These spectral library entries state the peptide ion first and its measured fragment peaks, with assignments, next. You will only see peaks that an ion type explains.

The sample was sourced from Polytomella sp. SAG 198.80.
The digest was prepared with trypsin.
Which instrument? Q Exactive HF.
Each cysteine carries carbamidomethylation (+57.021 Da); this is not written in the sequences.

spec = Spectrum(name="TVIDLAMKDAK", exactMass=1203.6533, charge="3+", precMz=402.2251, mzs=[104.053,129.102,130.086,147.113,173.128,183.113,185.165,201.123,213.159,218.150,229.118,260.142,300.155,315.165,332.173,333.175,342.200,375.169,388.718,443.259,446.205,461.270,543.307,592.314,663.346,776.434,891.458], intensities=[2,14,3,8,47,3,12,21,3,14,13,4,13,4,2,12,5,8,4,5,16,15,5,23,71,37,100], label=["imm(M)","y1-H2O","y1-NH3","y1","a2","b2-H2O","internal VI-CO","b2","internal VI","y2","internal ID","internal MK","internal DLA","y3-H2O","y6^2","y3","internal IDL","internal MKD","y7^2","y4-H2O","internal AMKD","y4","y10-H2O^2","y5","y6","y7","y8"])
How sure: secure, 99%